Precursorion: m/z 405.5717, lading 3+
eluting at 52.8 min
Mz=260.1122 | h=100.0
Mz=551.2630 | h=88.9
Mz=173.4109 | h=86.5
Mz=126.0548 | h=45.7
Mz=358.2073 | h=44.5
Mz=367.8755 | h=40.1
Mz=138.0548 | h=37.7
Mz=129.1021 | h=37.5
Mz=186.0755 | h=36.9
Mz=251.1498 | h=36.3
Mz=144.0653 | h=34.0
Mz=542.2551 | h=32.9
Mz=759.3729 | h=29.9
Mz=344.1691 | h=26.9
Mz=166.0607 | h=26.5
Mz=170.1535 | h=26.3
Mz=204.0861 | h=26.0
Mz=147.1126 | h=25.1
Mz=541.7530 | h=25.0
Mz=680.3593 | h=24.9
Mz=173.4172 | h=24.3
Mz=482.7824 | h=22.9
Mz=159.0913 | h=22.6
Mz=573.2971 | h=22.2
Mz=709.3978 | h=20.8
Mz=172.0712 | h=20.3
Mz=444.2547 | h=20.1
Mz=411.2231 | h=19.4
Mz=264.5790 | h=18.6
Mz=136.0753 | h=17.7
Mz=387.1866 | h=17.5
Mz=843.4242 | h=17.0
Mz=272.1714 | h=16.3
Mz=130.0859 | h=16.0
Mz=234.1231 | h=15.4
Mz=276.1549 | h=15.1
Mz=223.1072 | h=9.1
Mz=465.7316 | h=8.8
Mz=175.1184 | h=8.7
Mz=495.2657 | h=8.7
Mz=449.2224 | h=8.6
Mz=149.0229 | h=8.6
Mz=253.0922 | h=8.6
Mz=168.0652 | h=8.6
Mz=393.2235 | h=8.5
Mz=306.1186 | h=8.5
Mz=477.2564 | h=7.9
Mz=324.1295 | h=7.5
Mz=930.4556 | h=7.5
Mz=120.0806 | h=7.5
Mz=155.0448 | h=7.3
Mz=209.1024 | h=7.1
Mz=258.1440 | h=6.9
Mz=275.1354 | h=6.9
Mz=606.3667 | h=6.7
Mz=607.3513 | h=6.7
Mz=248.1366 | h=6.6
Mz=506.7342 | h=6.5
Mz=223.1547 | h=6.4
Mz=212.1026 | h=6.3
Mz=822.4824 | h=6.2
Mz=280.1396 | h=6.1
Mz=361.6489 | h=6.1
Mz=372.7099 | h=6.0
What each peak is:
  147.1126 y(1) +K
  358.2073 y(3) +PN
  495.2657 y(4) +H
  248.1366 y(4)++
  709.3978 y(6) +TL
  822.4824 y(7) +I
  482.7824 y(9)++ +AA
  367.8755 y(10)+++ +H
  251.1498 b(2) +IH
  393.2235 b(4) +AA
  607.3513 b(6) +IT
  129.1021 y(1)-H2O
  130.0859 y(1)-NH3
  477.2564 y(4)-H2O
  223.1547 a(2)
Best hit: IHAAITLHPNK [99%]
Monoisotopic mass: 1213.6931 Da
Error: +0.1 ppm
Explained intensity: 22%
Bonds covered: 8 of 10
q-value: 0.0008
Organism: Homo sapiens
Neutral mass: 1213.693 Da
Order taken from the database: P9-N10

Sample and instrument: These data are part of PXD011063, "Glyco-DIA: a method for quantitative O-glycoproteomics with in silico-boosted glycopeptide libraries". Sample: Homo sapiens. Experimental condition: material: cells; extract: tryptic digest, VVA lectin enrichment (Tn glycopeptides). The peptides come from proteins digested with trypsin. The measurements used Orbitrap Fusion as the mass spectrometer and HCD for fragmentation.